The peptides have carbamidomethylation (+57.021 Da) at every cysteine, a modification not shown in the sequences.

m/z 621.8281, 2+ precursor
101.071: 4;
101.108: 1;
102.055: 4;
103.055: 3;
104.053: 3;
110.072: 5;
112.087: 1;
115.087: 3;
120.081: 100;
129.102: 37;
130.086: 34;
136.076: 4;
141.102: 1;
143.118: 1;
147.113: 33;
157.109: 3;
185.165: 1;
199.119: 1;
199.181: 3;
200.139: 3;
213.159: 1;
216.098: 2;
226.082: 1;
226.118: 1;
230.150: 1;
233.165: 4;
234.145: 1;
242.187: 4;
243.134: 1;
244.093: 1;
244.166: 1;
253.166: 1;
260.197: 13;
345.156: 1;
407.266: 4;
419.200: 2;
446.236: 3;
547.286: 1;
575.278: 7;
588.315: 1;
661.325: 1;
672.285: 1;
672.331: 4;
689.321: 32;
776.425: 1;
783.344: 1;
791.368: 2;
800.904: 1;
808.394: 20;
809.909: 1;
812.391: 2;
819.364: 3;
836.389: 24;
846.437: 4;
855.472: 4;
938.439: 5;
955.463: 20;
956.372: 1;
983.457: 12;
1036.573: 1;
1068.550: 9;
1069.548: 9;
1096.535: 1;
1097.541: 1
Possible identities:
- RSTTENFFLK	secure
Elemental formula: C56H87N15O17; Theoretical neutral mass: 1241.6404 Da; Matched intensity: 83%; Backbone bonds with an ion: 6 of 9; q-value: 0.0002; From protein: Rab GTPase-activating protein 1 (Rabgap1, A2AWA9); Protein positions: 441-450; Organism: Mus musculus; Order not fixed by the main ion series: R1-T4
Identified fragments:
* 101.108 = imm(K)
* 102.055 = imm(E)
* 112.087 = imm(R-NH3)
* 120.081 = imm(F)
* 129.102 = y1-H2O
* 130.086 = y1-NH3
* 147.113 = y1
* 216.098 = int. EN-CO
* 226.082 = int. EN-H2O
* 242.187 = y2-H2O
* 244.093 = int. EN
* 260.197 = y2
* 407.266 = y3
* 446.236 = b4
* 547.286 = a5
* 575.278 = b5
* 661.325 = a6
* 689.321 = b6
* 808.394 = a7
* 819.364 = b7-NH3
* 836.389 = b7
* 955.463 = a8
* 983.457 = b8
* 1068.550 = a9
* 1069.548 = a9 13C
* 1096.535 = b9
* 1097.541 = b9 13C

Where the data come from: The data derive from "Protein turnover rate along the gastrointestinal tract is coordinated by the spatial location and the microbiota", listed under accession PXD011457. Taxon: Mus musculus. The sample: fraction: SAX fraction pH 11. Proteins were digested with trypsin. Fragmentation was carried out by HCD.